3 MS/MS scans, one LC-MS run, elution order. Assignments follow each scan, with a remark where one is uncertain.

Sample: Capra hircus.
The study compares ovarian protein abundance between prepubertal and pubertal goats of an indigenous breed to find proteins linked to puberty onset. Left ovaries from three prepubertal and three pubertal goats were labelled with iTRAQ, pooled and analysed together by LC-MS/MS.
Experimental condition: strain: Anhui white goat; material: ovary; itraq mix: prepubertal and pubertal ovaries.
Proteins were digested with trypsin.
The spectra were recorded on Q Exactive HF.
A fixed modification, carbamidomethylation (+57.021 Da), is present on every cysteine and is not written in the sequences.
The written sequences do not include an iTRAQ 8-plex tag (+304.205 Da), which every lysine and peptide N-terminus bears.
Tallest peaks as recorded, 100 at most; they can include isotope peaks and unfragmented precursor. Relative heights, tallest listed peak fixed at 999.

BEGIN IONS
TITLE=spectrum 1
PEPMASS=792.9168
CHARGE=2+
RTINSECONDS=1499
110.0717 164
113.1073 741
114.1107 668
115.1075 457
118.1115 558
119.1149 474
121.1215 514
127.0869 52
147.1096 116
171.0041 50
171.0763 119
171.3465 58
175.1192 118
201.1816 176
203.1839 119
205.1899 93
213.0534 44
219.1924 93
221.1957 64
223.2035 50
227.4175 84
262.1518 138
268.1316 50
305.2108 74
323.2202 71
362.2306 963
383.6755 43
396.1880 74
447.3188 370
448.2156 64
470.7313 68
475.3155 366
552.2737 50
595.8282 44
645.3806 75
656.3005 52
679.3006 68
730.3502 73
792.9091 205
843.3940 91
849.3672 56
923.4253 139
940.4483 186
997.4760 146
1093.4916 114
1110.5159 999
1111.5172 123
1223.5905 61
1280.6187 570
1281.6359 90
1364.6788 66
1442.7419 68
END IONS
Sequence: GLP[Oxidation]GPP[Oxidation]GPQGESR
Assignment confidence: fair
Fragment matches: 113.1073 reporter, 114.1107 reporter, 115.1075 reporter, 118.1115 reporter, 119.1149 reporter, 121.1215 reporter, 171.0763 internal P[Oxidation]G, 175.1192 y1, 262.1518 y2, 268.1316 internal P[Oxidation]GP, 305.2108 tag ion, 362.2306 b1, 396.1880 internal P[Oxidation]GPQ, 447.3188 a2, 448.2156 y4, 470.7313 y9 2+, 475.3155 b2, 645.3806 b4, 656.3005 y6-NH3, 730.3502 y7, 843.3940 y8, 923.4253 y9-NH3, 940.4483 y9, 997.4760 y10, 1093.4916 y11-NH3, 1110.5159 y11, 1111.5172 y11 M+1, 1223.5905 y12

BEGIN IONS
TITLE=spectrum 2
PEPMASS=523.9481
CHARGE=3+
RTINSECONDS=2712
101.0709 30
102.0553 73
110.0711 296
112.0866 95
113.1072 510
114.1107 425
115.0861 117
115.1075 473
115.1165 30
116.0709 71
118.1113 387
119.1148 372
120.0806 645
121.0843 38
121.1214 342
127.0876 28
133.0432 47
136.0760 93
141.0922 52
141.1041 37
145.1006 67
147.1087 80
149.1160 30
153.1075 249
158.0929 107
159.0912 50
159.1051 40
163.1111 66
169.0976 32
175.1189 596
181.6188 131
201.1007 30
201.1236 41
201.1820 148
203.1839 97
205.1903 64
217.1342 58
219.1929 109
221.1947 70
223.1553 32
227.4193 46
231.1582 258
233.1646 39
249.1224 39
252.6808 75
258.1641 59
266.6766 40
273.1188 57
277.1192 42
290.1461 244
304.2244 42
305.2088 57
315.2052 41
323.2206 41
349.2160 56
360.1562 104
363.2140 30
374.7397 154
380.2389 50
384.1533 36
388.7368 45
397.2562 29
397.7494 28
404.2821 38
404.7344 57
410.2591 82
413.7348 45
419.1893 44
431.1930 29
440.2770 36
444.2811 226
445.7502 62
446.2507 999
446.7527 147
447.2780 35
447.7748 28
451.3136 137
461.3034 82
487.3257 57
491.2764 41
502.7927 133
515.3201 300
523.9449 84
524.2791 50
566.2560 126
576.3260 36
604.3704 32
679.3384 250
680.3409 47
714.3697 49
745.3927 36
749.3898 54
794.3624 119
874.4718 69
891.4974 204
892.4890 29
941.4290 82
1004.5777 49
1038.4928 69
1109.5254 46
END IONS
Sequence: RAPFDLFEN[Deamidated]R
Assignment confidence: firm
Order not shown by the fragments: none
Fragment matches: 102.0553 imm(E), 112.0866 imm(R-NH3), 113.1072 reporter, 114.1107 reporter, 115.1075 reporter, 115.1165 reporter, 118.1113 reporter, 119.1148 reporter, 121.1214 reporter, 158.0929 y1-NH3, 169.0976 internal AP, 175.1189 y1, 231.1582 b1 2+, 249.1224 internal FE-CO, 258.1641 b2-NH3 2+, 266.6766 b2 2+, 273.1188 y2-NH3, 277.1192 internal FE, 290.1461 y2, 305.2088 tag ion, 315.2052 b3 2+, 360.1562 internal PFD, 388.7368 b4 2+, 419.1893 y3, 431.1930 internal APFD, 446.2507 b5 2+, 446.7527 b5 2+ M+1, 461.3034 b1, 502.7927 b6 2+, 515.3201 b2-NH3, 523.9449 p 3+, 524.2791 p 3+ M+1, 566.2560 y4, 576.3260 b7 2+, 679.3384 y5, 680.3409 y5 M+1, 794.3624 y6, 874.4718 b5-NH3, 891.4974 b5, 941.4290 y7, 1004.5777 b6, 1038.4928 y8, 1109.5254 y9

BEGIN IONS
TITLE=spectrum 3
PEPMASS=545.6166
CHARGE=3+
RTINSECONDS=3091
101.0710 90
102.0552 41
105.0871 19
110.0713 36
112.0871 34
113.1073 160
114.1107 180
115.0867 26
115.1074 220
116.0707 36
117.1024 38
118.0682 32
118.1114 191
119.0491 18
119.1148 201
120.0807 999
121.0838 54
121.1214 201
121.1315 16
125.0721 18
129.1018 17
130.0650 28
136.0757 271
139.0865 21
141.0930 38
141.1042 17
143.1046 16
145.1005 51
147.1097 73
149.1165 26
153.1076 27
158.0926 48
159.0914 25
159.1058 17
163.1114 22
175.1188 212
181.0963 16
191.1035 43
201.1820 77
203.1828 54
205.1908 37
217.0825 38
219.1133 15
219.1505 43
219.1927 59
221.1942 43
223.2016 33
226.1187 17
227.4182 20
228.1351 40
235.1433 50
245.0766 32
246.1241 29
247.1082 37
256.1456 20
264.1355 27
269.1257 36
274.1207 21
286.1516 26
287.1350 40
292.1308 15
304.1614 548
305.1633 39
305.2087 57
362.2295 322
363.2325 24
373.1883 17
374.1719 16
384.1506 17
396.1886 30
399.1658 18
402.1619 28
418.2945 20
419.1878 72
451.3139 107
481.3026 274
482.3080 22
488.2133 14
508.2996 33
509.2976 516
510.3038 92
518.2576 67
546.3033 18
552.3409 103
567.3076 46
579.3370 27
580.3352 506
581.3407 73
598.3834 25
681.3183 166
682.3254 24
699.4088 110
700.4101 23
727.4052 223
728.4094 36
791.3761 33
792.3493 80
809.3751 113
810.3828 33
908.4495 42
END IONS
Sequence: GFAFVQYVN[Deamidated]ER
Assignment confidence: firm
Order not shown by the fragments: none
Fragment matches: 101.0710 imm(Q), 102.0552 imm(E), 112.0871 imm(R-NH3), 113.1073 reporter, 114.1107 reporter, 115.1074 reporter, 117.1024 reporter, 118.1114 reporter, 119.1148 reporter, 121.1214 reporter, 136.0757 imm(Y), 158.0926 y1-NH3, 175.1188 y1, 217.0825 internal N[Deamidated]E-CO, 219.1133 internal FA, 228.1351 internal VQ, 245.0766 internal N[Deamidated]E, 264.1355 internal QY-CO, 286.1516 y2-H2O, 287.1350 y2-NH3, 292.1308 internal QY, 304.1614 y2, 305.1633 y2 M+1, 362.2295 b1, 363.2325 b1 M+1, 396.1886 y6-H2O 2+, 402.1619 y3-NH3, 419.1878 y3, 481.3026 a2, 482.3080 a2 M+1, 509.2976 b2, 510.3038 b2 M+1, 518.2576 y4, 552.3409 a3, 580.3352 b3, 581.3407 b3 M+1, 681.3183 y5, 682.3254 y5 M+1, 699.4088 a4, 700.4101 a4 M+1, 727.4052 b4, 728.4094 b4 M+1, 791.3761 y6-H2O, 792.3493 y6-NH3, 809.3751 y6, 810.3828 y6 M+1, 908.4495 y7